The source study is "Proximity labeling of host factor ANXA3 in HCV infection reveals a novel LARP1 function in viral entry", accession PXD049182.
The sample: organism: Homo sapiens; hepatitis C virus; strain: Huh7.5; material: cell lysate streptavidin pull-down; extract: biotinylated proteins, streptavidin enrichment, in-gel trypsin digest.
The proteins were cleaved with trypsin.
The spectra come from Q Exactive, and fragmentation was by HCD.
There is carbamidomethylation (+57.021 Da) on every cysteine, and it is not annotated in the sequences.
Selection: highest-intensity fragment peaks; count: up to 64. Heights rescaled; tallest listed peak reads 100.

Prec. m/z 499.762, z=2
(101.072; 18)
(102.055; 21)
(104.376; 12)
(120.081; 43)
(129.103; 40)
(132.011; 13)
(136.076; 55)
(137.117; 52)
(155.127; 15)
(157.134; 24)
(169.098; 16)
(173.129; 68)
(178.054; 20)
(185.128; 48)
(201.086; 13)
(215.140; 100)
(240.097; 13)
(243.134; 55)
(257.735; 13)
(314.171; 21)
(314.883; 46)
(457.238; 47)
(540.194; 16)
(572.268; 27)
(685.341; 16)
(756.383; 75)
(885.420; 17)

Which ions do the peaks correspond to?
ion	m/z
y1	185.128
y4	457.238
y5	572.268
y6	685.341
y7	756.383
y8	885.420
b2	243.134
b3	314.171
a2	215.140
internal-EA	201.086
immonium E	102.055

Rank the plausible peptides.
LEALDANSR[+10.0083] 0.99